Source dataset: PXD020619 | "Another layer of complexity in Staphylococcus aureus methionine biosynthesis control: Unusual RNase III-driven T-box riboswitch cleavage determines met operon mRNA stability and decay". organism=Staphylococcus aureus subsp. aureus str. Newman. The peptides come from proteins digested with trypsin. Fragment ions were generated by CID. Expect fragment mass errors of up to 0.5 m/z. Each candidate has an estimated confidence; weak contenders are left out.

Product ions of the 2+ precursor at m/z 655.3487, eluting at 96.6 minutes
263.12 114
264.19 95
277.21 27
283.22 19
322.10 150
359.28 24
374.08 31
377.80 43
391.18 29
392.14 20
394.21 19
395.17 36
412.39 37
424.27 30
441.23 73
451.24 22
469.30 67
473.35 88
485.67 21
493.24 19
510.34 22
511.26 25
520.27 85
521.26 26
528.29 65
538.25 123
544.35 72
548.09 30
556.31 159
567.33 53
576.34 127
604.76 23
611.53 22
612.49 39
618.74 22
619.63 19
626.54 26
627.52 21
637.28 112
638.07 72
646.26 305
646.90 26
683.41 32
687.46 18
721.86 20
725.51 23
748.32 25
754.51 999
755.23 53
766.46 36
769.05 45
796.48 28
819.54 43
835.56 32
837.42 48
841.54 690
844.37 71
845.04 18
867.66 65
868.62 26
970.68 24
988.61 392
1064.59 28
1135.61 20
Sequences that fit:
  TGYFSPLANLAR (prob. 0.99)
Elemental formula: C60H92N16O17
Calculated mass: 1308.6826 Da
Precursor mass error: +0.2 ppm
Matched intensity: 70%
Protein: MazG nucleotide pyrophosphohydrolase (NWMN_1370, A0A0H3KGI2)
Measured neutral mass: 1308.683 Da
Fragment matches:
mz,ion
322.10,b3+
359.28,y3+
377.80,y7++
441.23,a4+
451.24,b4-H2O+
469.30,b4+
473.35,y4+
528.29,a5+
538.25,b5-H2O+
544.35,y5+
556.31,b5+
576.34,y10++
646.26,p-H2O++
748.32,b7-H2O+
754.51,y7+
766.46,b7+
819.54,b8-H2O+
837.42,b8+
841.54,y8+
970.68,y9-H2O+
988.61,y9+
1064.59,b10+
1135.61,b11+